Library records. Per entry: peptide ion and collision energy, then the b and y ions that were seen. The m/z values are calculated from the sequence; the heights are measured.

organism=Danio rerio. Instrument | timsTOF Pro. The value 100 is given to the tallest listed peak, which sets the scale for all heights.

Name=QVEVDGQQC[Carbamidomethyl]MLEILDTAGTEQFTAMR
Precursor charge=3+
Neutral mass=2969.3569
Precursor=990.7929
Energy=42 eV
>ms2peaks
306.1594	100.0 y2;
357.1768	56.7 b3;
377.1892	52.2 y6^2;
478.2442	68.6 y4;
556.2637	98.5 y10^2;
571.2722	58.2 b5;
625.3126	35.8 y5;
628.2937	28.4 b6;
664.3010	53.7 y12^2;
753.3712	49.2 y6;
756.3522	65.7 b7;
882.4138	53.7 y7;
884.4108	29.8 b8;
983.4615	70.1 y8;
1040.4829	73.1 y9;
1111.5200	50.7 y10;
1175.4819	13.4 b10;
1327.5947	17.9 y12

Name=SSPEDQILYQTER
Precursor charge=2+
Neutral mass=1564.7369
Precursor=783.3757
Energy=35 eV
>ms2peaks
272.1241	40.9 b3;
304.1616	79.6 y2;
401.1667	51.6 b4;
405.2092	100.0 y3;
516.1936	38.7 b5;
533.2678	55.9 y4;
644.2522	48.4 b6;
696.3311	57.0 y5;
757.3363	37.6 b7;
809.4152	22.6 y6;
870.4203	9.7 b8;
922.4993	21.5 y7;
1033.4836	26.9 b9;
1050.5579	26.9 y8;
1165.5848	21.5 y9;
1294.6273	9.7 y10

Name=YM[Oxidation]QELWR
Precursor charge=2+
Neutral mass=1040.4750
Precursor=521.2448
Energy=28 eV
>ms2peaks
311.1060	9.5 b2;
361.1983	43.4 y2;
439.1646	16.9 b3;
474.2823	38.8 y3;
568.2072	22.3 b4;
603.3250	38.4 y4;
681.2913	14.9 b5;
731.3835	100.0 y5;
878.4189	24.4 y6

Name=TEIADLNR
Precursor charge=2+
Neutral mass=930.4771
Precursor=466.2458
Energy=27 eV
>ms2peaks
231.0975	37.4 b2;
289.1619	19.0 y2;
402.2459	51.0 y3;
415.2187	12.9 b4;
517.2729	51.0 y4;
588.3100	100.0 y5;
701.3940	54.4 y6;
830.4366	6.8 y7

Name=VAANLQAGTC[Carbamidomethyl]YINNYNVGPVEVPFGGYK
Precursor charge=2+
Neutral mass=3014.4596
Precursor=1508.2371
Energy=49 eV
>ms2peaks
356.1928	39.8 b4;
367.1976	17.0 y3;
424.2191	44.4 y4;
469.2769	35.1 b5;
571.2875	13.5 y5;
597.3355	25.7 b6;
668.3402	100.0 y6;
668.3726	44.4 b7;
725.3940	16.4 b8;
767.4086	55.6 y7;
826.4418	21.1 b9;
896.4512	14.6 y8;
986.4724	19.3 b10;
995.5197	14.0 y9;
1092.5724	5.3 y10;
1149.5358	6.4 b11;
1149.5939	33.3 y11;
1248.6624	12.9 y12;
1262.6198	7.0 b12;
1362.7052	23.4 y13;
1376.6627	11.7 b13;
1490.7057	14.0 b14;
1525.7686	12.9 y14

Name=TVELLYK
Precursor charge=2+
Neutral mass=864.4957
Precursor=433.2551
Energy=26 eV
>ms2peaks
310.1761	84.0 y2;
330.1660	19.6 b3;
423.2602	31.9 y3;
443.2500	6.3 b4;
536.3442	60.2 y4;
556.3341	3.3 b5;
665.3868	100.0 y5;
764.4553	15.9 y6

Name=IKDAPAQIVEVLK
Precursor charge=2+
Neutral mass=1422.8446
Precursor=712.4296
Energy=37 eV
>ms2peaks
242.1863	57.4 b2;
260.1969	63.6 y2;
357.2133	58.9 b3;
359.2653	34.9 y3;
428.2504	85.3 b4;
488.3079	100.0 y4;
525.3031	38.8 b5;
587.3763	62.0 y5;
596.3402	45.0 b6;
700.4603	30.2 y6;
724.3988	36.4 b7;
828.5189	34.1 y7;
837.4829	19.4 b8;
899.5560	33.3 y8;
936.5513	18.6 b9;
996.6088	65.9 y9;
1065.5939	15.5 b10;
1067.6459	75.2 y10;
1164.6624	29.5 b11;
1182.6729	36.4 y11

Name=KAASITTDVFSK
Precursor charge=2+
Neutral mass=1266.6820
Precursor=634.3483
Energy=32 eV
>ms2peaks
200.1394	86.7 b2;
234.1448	57.3 y2;
271.1765	54.7 b3;
358.2085	25.3 b4;
381.2133	81.3 y3;
471.2926	100.0 b5;
480.2816	72.0 y4;
572.3402	37.3 b6;
595.3086	14.7 y5;
696.3563	12.0 y6;
788.4149	25.3 b8;
797.4039	66.7 y7;
887.4833	32.0 b9;
910.4880	45.3 y8;
997.5201	66.7 y9;
1034.5516	12.0 b10;
1068.5571	62.6 y10;
1139.5942	32.0 y11

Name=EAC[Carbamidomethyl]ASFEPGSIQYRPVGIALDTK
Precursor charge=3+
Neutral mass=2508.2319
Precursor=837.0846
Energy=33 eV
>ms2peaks
248.1605	39.8 y2;
361.1176	64.1 b3;
432.1548	11.7 b4;
519.1868	44.7 b5;
547.3086	9.7 y5;
660.3926	38.8 y6;
666.2552	24.3 b6;
680.8828	58.3 y12^2;
795.2978	30.1 b7;
809.4516	53.4 y15^2;
847.3856	26.2 b15^2;
857.9780	42.7 y16^2;
892.3505	20.4 b8;
913.5353	100.0 y9;
922.4993	8.7 y17^2;
996.0334	36.9 y18^2;
1039.5494	67.0 y19^2;
1075.0680	45.6 y20^2;
1155.0834	8.7 y21^2

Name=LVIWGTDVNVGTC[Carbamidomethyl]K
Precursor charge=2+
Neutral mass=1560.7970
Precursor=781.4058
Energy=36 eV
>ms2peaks
326.2438	94.0 b3;
408.1911	54.0 y3;
465.2126	74.0 y4;
512.3231	68.0 b4;
564.2810	60.0 y5;
678.3239	20.0 y6;
777.3923	36.0 y7;
785.4192	22.0 b7;
892.4193	100.0 y8;
993.4670	18.0 y9;
1050.4884	48.0 y10;
1349.6519	58.0 y12;
1415.6987	18.0 b13

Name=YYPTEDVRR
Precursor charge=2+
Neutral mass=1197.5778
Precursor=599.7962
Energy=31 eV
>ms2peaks
327.1339	32.1 b2;
331.2201	13.3 y2;
424.1867	7.2 b3;
430.2885	17.2 y3;
545.3154	23.5 y4;
654.2770	7.8 b5;
674.3580	10.5 y5;
769.3039	5.8 b6;
775.4057	54.8 y6;
868.3723	3.0 b7;
872.4584	100.0 y7;
1024.4734	5.8 b8;
1035.5217	7.5 y8

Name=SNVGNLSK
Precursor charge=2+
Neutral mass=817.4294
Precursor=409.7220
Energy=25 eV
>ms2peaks
234.1448	21.9 y2;
347.2289	8.0 y3;
358.1721	38.7 b4;
461.2718	35.0 y4;
518.2933	100.0 y5;
617.3617	86.9 y6;
672.3311	38.7 b7;
731.4046	27.7 y7

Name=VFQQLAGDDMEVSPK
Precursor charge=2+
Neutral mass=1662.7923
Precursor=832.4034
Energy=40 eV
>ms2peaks
244.1656	18.4 y2;
247.1441	28.2 b2;
331.1976	29.4 y3;
375.2027	40.5 b3;
430.2660	23.9 y4;
503.2613	100.0 b4;
559.3086	34.4 y5;
616.3453	54.0 b5;
687.3824	34.4 b6;
690.3491	29.4 y6;
744.4039	30.1 b7;
805.3760	48.5 y7;
859.4308	6.8 b8;
920.4030	11.0 y8;
977.4244	49.1 y9;
1048.4615	76.7 y10;
1105.4983	12.3 b10;
1161.5457	32.5 y11;
1289.6042	5.5 y12;
1333.6093	6.1 b12;
1417.6627	12.9 y13